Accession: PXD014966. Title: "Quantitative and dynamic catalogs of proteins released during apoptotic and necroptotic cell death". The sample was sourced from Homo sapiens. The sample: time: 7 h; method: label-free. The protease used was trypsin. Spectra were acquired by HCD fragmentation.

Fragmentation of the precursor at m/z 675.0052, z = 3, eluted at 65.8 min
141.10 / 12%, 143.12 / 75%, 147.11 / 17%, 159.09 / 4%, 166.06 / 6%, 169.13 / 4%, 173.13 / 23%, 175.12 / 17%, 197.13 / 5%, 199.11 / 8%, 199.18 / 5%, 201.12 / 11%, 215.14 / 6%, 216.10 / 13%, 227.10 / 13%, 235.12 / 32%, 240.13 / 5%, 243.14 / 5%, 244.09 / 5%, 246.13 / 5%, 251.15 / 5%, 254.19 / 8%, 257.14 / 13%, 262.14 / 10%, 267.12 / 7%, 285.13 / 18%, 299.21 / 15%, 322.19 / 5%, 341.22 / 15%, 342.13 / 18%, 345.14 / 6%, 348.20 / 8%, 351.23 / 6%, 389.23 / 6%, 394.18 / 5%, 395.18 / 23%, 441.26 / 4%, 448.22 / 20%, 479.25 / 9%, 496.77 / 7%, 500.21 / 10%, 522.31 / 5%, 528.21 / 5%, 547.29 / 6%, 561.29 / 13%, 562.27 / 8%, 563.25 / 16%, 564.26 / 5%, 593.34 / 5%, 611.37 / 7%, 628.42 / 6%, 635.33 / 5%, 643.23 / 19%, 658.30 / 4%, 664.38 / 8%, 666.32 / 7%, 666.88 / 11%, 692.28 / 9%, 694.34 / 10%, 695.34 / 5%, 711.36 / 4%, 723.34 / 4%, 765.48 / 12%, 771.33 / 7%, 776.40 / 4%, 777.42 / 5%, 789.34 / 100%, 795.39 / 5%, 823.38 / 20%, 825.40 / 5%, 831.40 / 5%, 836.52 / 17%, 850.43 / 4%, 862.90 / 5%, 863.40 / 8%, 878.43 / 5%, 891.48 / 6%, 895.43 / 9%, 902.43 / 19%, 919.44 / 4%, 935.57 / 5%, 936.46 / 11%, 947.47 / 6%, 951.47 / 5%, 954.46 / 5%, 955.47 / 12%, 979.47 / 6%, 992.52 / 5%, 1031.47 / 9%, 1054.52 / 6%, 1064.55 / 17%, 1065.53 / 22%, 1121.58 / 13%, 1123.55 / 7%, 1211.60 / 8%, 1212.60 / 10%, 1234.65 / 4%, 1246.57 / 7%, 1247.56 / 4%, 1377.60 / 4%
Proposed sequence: (cam)-IKPHLMSQELPEDWDK (low) or IK(cam)PHLMSQELPEDWDK (very low)
The doubt is over which residue is modified.
Neutral mass: 2021.994 Da
Annotated peaks for the leading candidate:
789.34,y6
143.12,a1
395.18,y6++
448.22,y3
902.43,y7
643.23,internal PEDWD
342.13,internal PED
147.11,y1
563.25,y4
299.21,b2
216.10,y3-NH3++
1121.58,b9
561.29,b9++
141.10,b2-H2O++
262.14,y2
479.25,internal PHLM
1031.47,y8
348.20,internal PHL
863.40,y14++ iso1
771.33,y6-H2O
496.77,b8++
345.14,internal SQE
389.23,b6++
862.90,y14++
528.21,internal PEDW
159.09,imm. W
1377.60,y11